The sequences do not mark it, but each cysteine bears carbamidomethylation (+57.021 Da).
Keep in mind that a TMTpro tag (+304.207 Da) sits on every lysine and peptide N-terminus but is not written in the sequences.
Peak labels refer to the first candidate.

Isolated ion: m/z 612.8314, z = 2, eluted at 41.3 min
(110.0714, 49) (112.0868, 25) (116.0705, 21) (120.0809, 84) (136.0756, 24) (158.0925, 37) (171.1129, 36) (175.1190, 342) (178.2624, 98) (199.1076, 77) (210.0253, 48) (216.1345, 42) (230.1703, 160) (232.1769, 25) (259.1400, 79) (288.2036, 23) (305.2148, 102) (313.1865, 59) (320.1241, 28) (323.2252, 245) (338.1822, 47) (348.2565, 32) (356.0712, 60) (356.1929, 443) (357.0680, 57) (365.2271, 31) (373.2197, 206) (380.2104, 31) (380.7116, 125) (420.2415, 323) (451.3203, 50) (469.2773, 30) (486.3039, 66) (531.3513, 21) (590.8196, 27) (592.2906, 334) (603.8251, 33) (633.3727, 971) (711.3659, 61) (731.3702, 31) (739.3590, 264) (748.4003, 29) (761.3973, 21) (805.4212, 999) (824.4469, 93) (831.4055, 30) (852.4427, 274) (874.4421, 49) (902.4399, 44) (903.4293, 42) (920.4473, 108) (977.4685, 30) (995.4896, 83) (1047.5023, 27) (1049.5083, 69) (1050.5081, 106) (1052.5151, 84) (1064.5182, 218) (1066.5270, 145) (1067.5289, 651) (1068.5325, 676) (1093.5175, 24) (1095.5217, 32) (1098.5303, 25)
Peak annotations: 175.1190 is y1; 373.2197 is y3; 486.3039 is y4; 633.3727 is y5; 748.4003 is y6; 805.4212 is y7; 420.2415 is b1; 592.2906 is b3; 739.3590 is b4; 852.4427 is b5; 158.0925 is y1-NH3; 259.1400 is y2-NH3; 356.1929 is y3-NH3; 469.2773 is y4-NH3; 731.3702 is y6-NH3; 711.3659 is a4; 824.4469 is a5; 603.8251 is p-H2O++; 171.1129 is internal-PT-CO; 199.1076 is internal-PT; 320.1241 is internal-GDF; 112.0868 is imm(R-NH3); 120.0809 is imm(F); 305.2148 is cleaved tag
Candidates, best first: {"N(deam)GDFLPTR": 0.99}
Modifications: deamidation on N1; Elemental formula: C48[13C]7H86N12[15N]2O17; Calculated monoisotopic mass: 1223.6471 Da; From protein: 26S proteasome non-ATPase regulatory subunit 4 (Psmd4, O35226); Protein positions: 18-25; Taxon: Mus musculus

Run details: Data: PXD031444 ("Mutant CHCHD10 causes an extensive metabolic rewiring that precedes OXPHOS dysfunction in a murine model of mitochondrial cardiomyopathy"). Material from Mus musculus was analysed. Recorded for this sample: material: heart. Digestion: trypsin. Which instrument and fragmentation? Orbitrap Fusion Lumos and HCD.